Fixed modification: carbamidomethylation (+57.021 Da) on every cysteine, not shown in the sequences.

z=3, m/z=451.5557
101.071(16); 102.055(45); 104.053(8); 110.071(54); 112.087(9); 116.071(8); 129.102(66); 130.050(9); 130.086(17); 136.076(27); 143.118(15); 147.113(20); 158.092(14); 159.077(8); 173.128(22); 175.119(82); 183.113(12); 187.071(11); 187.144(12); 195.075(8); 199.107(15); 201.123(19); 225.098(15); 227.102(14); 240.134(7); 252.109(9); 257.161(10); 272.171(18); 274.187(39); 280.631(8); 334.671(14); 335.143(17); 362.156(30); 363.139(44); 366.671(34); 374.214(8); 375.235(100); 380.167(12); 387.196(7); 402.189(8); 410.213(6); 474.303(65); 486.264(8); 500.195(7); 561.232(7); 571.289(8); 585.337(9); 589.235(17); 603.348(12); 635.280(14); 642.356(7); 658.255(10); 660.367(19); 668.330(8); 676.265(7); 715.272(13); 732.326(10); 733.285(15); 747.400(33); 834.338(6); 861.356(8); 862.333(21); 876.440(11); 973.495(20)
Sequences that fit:
1) QNHPESGEVTVR	0.99
Modifications: none; Molecular formula: C55H89N19O21; Monoisotopic mass: 1351.6480 Da; Mass error: -2.0 ppm; Share of listed intensity explained: 67%; Cleavages seen: 9 of 11; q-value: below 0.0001; Protein match: Histone acetyltransferase p300 (EP300, Q09472); Residues: 1313-1324; Observed mass: 1351.645 Da; Order not shown by the fragments: Q1-H3
Peak annotations:
101.071(16) [a1]; 102.055(45) [imm E]; 104.053(8) [unassigned]; 110.071(54) [imm H]; 112.087(9) [imm R-NH3]; 116.071(8) [unassigned]; 129.102(66) [unassigned]; 130.050(9) [unassigned]; 130.086(17) [unassigned]; 136.076(27) [unassigned]; 143.118(15) [unassigned]; 147.113(20) [unassigned]; 158.092(14) [y1-NH3]; 159.077(8) [internal GE-CO]; 173.128(22) [internal VT-CO]; 175.119(82) [y1]; 183.113(12) [internal VT-H2O]; 187.071(11) [internal GE]; 187.144(12) [unassigned]; 195.075(8) [unassigned]; 199.107(15) [internal PE-CO]; 201.123(19) [internal VT]; 225.098(15) [b2-H2O]; 227.102(14) [internal PE]; 240.134(7) [unassigned]; 252.109(9) [internal NH]; 257.161(10) [y2-NH3]; 272.171(18) [unassigned]; 274.187(39) [y2]; 280.631(8) [unassigned]; 334.671(14) [unassigned]; 335.143(17) [unassigned]; 362.156(30) [b3-H2O]; 363.139(44) [b3-NH3]; 366.671(34) [unassigned]; 374.214(8) [unassigned]; 375.235(100) [y3]; 380.167(12) [b3]; 387.196(7) [unassigned]; 402.189(8) [unassigned]; 410.213(6) [unassigned]; 474.303(65) [y4]; 486.264(8) [unassigned]; 500.195(7) [internal PESGE]; 561.232(7) [unassigned]; 571.289(8) [unassigned]; 585.337(9) [y5-H2O]; 589.235(17) [b5-NH3]; 603.348(12) [y5]; 635.280(14) [unassigned]; 642.356(7) [y6-H2O]; 658.255(10) [unassigned]; 660.367(19) [y6]; 668.330(8) [unassigned]; 676.265(7) [b6-NH3]; 715.272(13) [unassigned]; 732.326(10) [unassigned]; 733.285(15) [b7-NH3]; 747.400(33) [y7]; 834.338(6) [unassigned]; 861.356(8) [b8-H2O]; 862.333(21) [b8-NH3]; 876.440(11) [y8]; 973.495(20) [y9]

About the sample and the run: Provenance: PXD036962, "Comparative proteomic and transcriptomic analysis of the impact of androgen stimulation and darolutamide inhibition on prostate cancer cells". Sample species: Homo sapiens. Sample conditions: strain: VCaP; material: prostate cancer cell line. Digested with trypsin. Instrument = Q Exactive Plus; fragmentation = HCD.